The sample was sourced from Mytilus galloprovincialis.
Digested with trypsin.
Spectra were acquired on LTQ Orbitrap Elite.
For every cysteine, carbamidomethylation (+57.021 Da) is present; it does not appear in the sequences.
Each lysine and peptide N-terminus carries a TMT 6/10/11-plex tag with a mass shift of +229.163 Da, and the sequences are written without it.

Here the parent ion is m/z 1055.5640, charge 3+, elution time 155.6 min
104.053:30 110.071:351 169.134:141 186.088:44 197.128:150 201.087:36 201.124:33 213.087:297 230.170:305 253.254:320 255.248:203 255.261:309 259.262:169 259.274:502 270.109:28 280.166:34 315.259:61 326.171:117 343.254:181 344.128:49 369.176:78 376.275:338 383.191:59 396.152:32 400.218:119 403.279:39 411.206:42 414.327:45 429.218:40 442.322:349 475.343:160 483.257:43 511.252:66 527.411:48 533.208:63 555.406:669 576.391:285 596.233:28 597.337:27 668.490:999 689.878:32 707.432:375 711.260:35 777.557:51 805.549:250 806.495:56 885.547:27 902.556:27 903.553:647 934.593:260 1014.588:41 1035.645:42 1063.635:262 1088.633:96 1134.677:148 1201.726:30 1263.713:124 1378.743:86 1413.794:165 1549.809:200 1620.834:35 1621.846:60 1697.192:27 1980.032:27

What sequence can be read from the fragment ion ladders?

For the precursor at m/z 1055.5640 in charge state 3+, the neutral mass is 3163.670 Da.

Reading the y ions from the C-terminus, with water plus a proton (19.018) as the start:
y1 376.275: +357.257 = K(+229.16)
y2 475.343: +99.068 = V
y3 576.391: +101.048 = T
y4 707.432: +131.041 = M
y5 806.495: +99.063 = V
y6 903.553: +97.058 = P
y8 1088.633: +185.080 = a mass that would fit A + N, or G + Q
y9 1201.726: +113.093 = L/I
y11 1413.794: +212.068 = a mass that would fit D + P
Last y ion to whole peptide (MH+): 1750.88 = a gap, left open

b series, N-terminal residue first, counted from a proton (1.007):
b1 343.254: +342.247 = L/I with the terminal +229.16
b2 442.322: +99.068 = V
b3 555.406: +113.084 = L/I
b4 668.490: +113.084 = L/I
b5 805.549: +137.059 = H
b6 934.593: +129.044 = E
b7 1063.635: +129.042 = E
b8 1134.677: +71.042 = A
b9 1263.713: +129.036 = E
b10 1378.743: +115.030 = D
b12 1549.809: +171.066 = a mass that would fit G + N
b13 1620.834: +71.025 = A

Joining the ladders at b 1620.834 and y 1413.794: 131.06 = M

These steps get as far as LVLLHEEAED[gap 171.066]AM[gap 212.068]L[gap 185.080]PVMTVK, leaving the gaps open. Read L as L or I.

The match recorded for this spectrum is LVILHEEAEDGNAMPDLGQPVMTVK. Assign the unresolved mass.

171.066 = GN (calculated 171.064)
212.068 = PD (calculated 212.080)
185.080 = GQ (calculated 185.080)
The peptide's calculated mass is 3163.666 Da.

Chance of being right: 99%
Interpreted peaks:
* 668.49 = b4
* 555.41 = b3
* 903.55 = y6
* 707.43 = y4
* 110.07 = imm. H
* 442.32 = b2
* 376.28 = y1
* 230.17 = tag ion
* 213.09 = int PD
* 576.39 = y3
* 1063.64 = b7
* 934.59 = b6
* 805.55 = b5
* 1549.81 = b12
* 343.25 = b1
* 1413.79 = y11
* 475.34 = y2
* 197.13 = int PV
* 1134.68 = b8
* 169.13 = int PV-CO
* 1263.71 = b9
* 326.17 = int PDL
* 1088.63 = y8
* 1378.74 = b10
* 511.25 = int PDLGQ
* 315.26 = a1
* 1621.85 = b13 isotope
* 383.19 = int PDLG
* 806.50 = y5
* 777.56 = a5
* 344.13 = int MPD
* 527.41 = a3
* 414.33 = a2
* 186.09 = int NA
* 1035.65 = a7
* 1014.59 = y7-NH3
* 429.22 = int PVMT
* 403.28 = b5²⁺
* 201.09 = int EA
* 1620.83 = b13
* 201.12 = int TV
* 689.88 = b10²⁺
* 396.15 = int HEE
* 1201.73 = y9
* 104.05 = imm. M
* 885.55 = y6-H2O